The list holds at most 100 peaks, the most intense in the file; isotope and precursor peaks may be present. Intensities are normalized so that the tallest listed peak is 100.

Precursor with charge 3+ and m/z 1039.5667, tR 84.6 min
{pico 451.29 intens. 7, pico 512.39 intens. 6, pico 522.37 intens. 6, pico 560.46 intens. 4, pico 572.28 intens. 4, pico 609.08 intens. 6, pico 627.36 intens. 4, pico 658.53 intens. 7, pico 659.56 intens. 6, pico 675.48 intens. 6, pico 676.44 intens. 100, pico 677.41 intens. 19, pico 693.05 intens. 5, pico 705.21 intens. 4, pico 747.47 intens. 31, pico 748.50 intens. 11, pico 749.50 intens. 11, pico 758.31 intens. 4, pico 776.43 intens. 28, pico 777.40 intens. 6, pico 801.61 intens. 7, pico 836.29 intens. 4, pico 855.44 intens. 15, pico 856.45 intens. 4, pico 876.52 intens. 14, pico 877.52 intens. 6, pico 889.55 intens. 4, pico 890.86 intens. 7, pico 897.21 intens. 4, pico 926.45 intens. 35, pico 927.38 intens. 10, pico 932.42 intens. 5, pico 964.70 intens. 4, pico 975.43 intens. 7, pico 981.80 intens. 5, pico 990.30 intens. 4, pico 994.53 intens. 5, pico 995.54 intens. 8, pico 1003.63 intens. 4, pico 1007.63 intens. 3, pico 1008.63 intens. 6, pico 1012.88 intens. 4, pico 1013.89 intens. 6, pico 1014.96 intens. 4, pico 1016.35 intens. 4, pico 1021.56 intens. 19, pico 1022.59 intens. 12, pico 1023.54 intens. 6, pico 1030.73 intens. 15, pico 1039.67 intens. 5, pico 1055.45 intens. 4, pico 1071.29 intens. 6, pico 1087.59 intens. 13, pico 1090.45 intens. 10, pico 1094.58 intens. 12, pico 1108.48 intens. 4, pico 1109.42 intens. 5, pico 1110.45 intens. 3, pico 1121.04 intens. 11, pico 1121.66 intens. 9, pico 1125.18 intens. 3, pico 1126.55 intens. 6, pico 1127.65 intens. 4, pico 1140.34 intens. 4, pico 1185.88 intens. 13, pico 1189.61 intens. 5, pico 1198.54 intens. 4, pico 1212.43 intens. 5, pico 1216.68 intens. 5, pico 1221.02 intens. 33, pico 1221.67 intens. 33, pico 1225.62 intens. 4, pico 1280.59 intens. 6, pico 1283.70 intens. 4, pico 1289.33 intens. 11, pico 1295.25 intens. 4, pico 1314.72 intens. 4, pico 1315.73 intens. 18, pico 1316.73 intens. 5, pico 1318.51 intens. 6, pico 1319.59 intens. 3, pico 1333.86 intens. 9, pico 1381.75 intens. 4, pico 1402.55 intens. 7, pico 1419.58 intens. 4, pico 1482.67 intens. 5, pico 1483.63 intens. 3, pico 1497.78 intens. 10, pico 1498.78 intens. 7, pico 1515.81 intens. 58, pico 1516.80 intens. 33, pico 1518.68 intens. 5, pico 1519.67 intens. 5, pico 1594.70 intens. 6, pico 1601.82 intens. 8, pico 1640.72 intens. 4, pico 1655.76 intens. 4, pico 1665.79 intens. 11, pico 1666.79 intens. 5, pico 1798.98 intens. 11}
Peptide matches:
* [+304.2071]-AEVTAPDVEVSLPSVEVDVEAPGAK[+304.2071], probability 99%
Chemical formula: C125[13C]14H228N28[15N]4O47
Theoretical neutral mass: 3115.6786 Da
Precursor mass error: -0.1 ppm
Intensity explained: 52%
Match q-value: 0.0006
Observed mass: 3115.678 Da
Interpreted peaks:
mz,ion
451.29,y1
522.37,y2
676.44,y4
747.47,y5
876.52,y6
1090.45,y8
1189.61,y9
1601.82,y13
801.61,y13(2+)
776.43,b5
1087.59,b8
1216.68,b9
1315.73,b10
1515.81,b12
1798.98,b15
1121.04,b19(2+)
1185.88,b20(2+)
1221.02,b21(2+)
1333.86,b24(2+)
855.44,b6-H2O
1497.78,b12-H2O
1289.33,b23-H2O(2+)
677.41,y4 M+1
777.40,b5 M+1
856.45,b6-H2O M+1
877.52,y6 M+1
1316.73,b10 M+1
1498.78,b12-H2O M+1
1516.80,b12 M+1

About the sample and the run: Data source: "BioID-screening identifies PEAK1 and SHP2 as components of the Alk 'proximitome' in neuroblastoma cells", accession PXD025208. Source species: Homo sapiens. Sample details: strain: neuroblastoma cell line expressing inducible ALK-BirA*; material: cells; extract: streptavidin pull-down of biotinylated proteins. Protein cleavage by trypsin. Fragmentation was carried out by CID, with Orbitrap Fusion Lumos as the instrument. Expect fragment mass errors of up to 0.5 m/z.